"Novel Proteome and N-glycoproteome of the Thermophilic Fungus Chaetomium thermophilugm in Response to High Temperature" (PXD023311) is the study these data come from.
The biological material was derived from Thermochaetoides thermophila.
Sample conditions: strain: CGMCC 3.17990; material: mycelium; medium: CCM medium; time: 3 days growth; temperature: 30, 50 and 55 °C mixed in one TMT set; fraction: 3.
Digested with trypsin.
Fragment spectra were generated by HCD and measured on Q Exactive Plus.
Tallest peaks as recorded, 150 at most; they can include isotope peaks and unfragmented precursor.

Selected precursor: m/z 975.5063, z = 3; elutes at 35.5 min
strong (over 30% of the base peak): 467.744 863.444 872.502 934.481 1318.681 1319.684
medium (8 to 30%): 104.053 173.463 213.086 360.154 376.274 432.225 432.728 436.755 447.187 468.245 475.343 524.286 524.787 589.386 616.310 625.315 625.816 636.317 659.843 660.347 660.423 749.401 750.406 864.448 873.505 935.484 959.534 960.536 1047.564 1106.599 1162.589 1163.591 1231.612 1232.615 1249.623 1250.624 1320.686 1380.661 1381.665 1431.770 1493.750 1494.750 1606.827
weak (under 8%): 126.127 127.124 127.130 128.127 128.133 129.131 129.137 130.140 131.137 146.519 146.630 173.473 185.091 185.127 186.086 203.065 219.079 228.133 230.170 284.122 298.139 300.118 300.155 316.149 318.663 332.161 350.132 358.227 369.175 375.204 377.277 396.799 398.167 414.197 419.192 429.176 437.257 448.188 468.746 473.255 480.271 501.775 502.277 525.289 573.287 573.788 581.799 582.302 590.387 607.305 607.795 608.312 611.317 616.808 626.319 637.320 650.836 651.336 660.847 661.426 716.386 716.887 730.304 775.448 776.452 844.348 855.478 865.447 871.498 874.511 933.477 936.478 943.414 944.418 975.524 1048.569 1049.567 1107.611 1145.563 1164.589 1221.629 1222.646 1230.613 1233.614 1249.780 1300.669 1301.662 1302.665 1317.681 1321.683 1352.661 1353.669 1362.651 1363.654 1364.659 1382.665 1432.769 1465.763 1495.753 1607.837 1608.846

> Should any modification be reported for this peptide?
Yes. Present: a TMT 6/10/11-plex tag on the N-terminus and a TMT 6/10/11-plex tag on K22.

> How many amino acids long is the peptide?
It has 22 residues.

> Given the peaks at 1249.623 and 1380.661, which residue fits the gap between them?
gap=131.038; residue=methionine (M); residue mass=131.040

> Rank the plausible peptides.
(+229.16)-QDYLNALDSMIIPDFSPDANVK(+229.16), 99%

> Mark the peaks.
104.053,imm(M)
126.127,reporter
127.124,reporter
127.130,reporter
128.127,reporter
128.133,reporter
129.131,reporter
129.137,reporter
130.140,reporter
131.137,reporter
185.091,int(SP)
185.127,int(AL)
186.086,int(NA)
203.065,int(DS)
213.086,int(PD)
219.079,int(SM)
228.133,int(LN)
230.170,tag ion
284.122,int(PDA)
298.139,int(LDS-H2O)
300.118,int(SPD)
300.155,int(ALD)
316.149,int(LDS)
332.161,int(SMI)
350.132,int(DFS)
358.227,b1
360.154,int(PDF)
376.274,y1
377.277,y1 13C
398.167,int(PDAN)
414.197,int(NALD)
436.755,y6^2
437.257,y6^2 13C
447.187,int(LDSM)
448.188,int(LDSM) 13C
473.255,b2
475.343,y2
480.271,y7^2
589.386,y3
590.387,y3 13C
611.317,y9^2
636.317,b3
637.320,b3 13C
650.836,y10-H2O^2
651.336,y10-H2O^2 13C
659.843,y10^2
660.347,y10^2 13C
660.423,y4
660.847,y10^2 13C2
661.426,y4 13C
716.386,y11^2
716.887,y11^2 13C
749.401,b4
750.406,b4 13C
775.448,y5
776.452,y5 13C
855.478,y6-NH3
863.444,b5
864.448,b5 13C
865.447,b5 13C2
872.502,y6
873.505,y6 13C
874.511,y6 13C2
934.481,b6
935.484,b6 13C
959.534,y7
960.536,y7 13C
1047.564,b7
1048.569,b7 13C
1049.567,b7 13C2
1106.599,y8
1107.611,y8 13C
1145.563,b8-NH3
1162.589,b8
1163.591,b8 13C
1164.589,b8 13C2
1221.629,y9
1231.612,b9-H2O
1232.615,b9-H2O 13C
1233.614,b9-H2O 13C2
1249.623,b9
1250.624,b9 13C
1300.669,y10-H2O
1301.662,y10-NH3
1302.665,y10-NH3 13C
1318.681,y10
1319.684,y10 13C
1320.686,y10 13C2
1321.683,y10 13C3
1352.661,a10
1353.669,a10 13C
1362.651,b10-H2O
1363.654,b10-H2O 13C
1364.659,b10-H2O 13C2
1380.661,b10
1381.665,b10 13C
1382.665,b10 13C2
1431.770,y11
1432.769,y11 13C
1493.750,b11
1494.750,b11 13C
1495.753,b11 13C2
1606.827,b12
1607.837,b12 13C
1608.846,b12 13C2

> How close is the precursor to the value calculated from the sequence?
The mass error is -2.5 ppm, as the calculated m/z is 975.5087.

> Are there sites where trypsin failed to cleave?
It has none.

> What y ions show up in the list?
y1, y2, y3, y4, y5, y6, y7, y8, y9, y10 and y11.

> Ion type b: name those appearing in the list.
b1, b2, b3, b4, b5, b6, b7, b8, b9, b10, b11 and b12.